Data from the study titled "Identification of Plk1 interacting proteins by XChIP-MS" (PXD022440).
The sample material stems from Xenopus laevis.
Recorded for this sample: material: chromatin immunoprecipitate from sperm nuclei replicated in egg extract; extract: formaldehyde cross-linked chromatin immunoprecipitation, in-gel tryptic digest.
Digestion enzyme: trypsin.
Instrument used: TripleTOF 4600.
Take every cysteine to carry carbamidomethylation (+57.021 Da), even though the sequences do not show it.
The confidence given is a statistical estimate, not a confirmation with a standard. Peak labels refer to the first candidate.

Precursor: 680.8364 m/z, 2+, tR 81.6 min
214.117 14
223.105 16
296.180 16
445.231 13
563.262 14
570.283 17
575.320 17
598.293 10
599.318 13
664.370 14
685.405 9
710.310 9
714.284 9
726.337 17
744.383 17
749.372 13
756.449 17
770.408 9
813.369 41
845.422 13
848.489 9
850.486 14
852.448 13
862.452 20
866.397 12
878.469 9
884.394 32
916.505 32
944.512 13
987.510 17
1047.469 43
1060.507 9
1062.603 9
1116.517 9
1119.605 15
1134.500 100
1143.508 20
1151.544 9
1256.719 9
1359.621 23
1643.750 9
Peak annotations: 563.262: y(4), 726.337: y(5), 813.369: y(6), 866.397: y(7)-H2O, 884.394: y(7), 1047.469: y(8), 1134.500: y(9)
Sequences that fit:
- LLSYASYCVER, 99%
Modified residues: only the fixed ones
Molecular formula: C60H93N15O19S
Monoisotopic mass: 1359.6493 Da
Backbone bonds with an ion: 6 of 10
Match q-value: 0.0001
Order taken from the database: C8-R11